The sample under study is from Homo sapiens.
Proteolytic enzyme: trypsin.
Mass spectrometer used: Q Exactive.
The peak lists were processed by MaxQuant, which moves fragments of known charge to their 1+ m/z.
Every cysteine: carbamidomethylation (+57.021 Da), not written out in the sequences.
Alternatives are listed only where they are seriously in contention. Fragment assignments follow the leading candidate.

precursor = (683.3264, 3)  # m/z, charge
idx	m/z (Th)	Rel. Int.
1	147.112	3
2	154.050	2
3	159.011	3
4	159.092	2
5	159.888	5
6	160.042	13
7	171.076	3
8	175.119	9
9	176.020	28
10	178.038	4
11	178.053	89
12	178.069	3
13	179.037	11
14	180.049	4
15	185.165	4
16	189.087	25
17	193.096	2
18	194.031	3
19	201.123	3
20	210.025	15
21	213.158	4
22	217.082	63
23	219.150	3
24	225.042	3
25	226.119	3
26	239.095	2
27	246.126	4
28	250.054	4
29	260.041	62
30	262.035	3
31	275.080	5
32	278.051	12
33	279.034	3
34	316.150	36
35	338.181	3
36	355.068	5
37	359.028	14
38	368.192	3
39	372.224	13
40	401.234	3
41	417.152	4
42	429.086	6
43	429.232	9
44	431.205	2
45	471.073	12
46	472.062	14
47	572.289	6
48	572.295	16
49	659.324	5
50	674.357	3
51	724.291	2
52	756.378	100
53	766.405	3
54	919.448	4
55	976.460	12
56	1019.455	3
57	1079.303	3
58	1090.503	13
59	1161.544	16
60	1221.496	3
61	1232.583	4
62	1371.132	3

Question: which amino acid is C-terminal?
Arginine, symbol R.

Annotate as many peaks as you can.
- 756.378: y6
- 217.082: b2
- 316.150: b3
- 189.087: a2
- 1161.544: y10
- 572.295: y4
- 1090.503: y9
- 976.460: y8
- 175.119: y1
- 429.232: b4
- 275.080: int(NC)
- 659.324: y5
- 919.448: y7
- 417.152: int(NCAA)
- 185.165: int(VI-CO)
- 1232.583: y11
- 213.158: int(VI)
- 338.181: y2

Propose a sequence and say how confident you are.
1) SEVILNCAANGYPSPHYR 99%

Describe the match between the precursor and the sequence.
The deviation from the calculated m/z of 683.3267 is -0.4 ppm.